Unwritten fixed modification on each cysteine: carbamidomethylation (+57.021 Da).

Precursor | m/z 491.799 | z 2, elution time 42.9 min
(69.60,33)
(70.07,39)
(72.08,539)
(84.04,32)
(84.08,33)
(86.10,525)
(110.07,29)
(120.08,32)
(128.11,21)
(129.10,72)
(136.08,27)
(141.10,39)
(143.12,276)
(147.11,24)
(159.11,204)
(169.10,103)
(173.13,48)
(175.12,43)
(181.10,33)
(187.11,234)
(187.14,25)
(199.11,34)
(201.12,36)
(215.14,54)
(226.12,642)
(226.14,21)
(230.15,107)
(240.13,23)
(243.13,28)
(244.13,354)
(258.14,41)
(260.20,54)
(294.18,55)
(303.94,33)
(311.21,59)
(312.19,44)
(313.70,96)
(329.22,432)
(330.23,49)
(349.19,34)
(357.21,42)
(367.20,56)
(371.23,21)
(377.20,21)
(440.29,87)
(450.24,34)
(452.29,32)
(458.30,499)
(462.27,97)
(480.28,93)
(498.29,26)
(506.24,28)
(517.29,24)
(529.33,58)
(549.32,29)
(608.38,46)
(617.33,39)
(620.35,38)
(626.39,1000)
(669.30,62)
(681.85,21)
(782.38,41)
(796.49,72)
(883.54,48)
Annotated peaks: imm P = 70.07; imm V = 72.08; imm K-17 = 84.08; imm L/I = 86.10; y1-18 = 129.10; y1 = 147.11; a2 = 159.11; b2-18 = 169.10; internal PT-18 = 181.10; b2 = 187.11; internal TL-28 = 187.14; internal PT = 199.11; internal TL = 215.14; b3-18 = 226.12; internal SGI-18 = 240.13; b3 = 244.13; internal SGI = 258.14; y2 = 260.20; internal PTL-18 = 294.18; internal PTL = 312.19; y6^2+ = 313.70; a4 = 329.22; b4 = 357.21; internal PAPT = 367.20; y4-18 = 440.29; y4 = 458.30; internal PAPTL = 480.28; y5 = 529.33; y6 = 626.39; y8 = 796.49
Leading candidate: VSGIPAPTLK
ID confidence: 0.99
Monoisotopic mass: 981.5859 Da; Explained intensity: 78%; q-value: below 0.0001; Protein match: Titin (Ttn, A2ASS6); Protein positions: 33606-33615; Precursor neutral mass: 981.583 Da; Stretches of unproven order: V1-S2, P7-T8

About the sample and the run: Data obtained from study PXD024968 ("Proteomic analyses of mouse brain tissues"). The sample material stems from Mus musculus. Peptides were generated by digestion with trypsin. Acquisition: HCD on Q Exactive HF.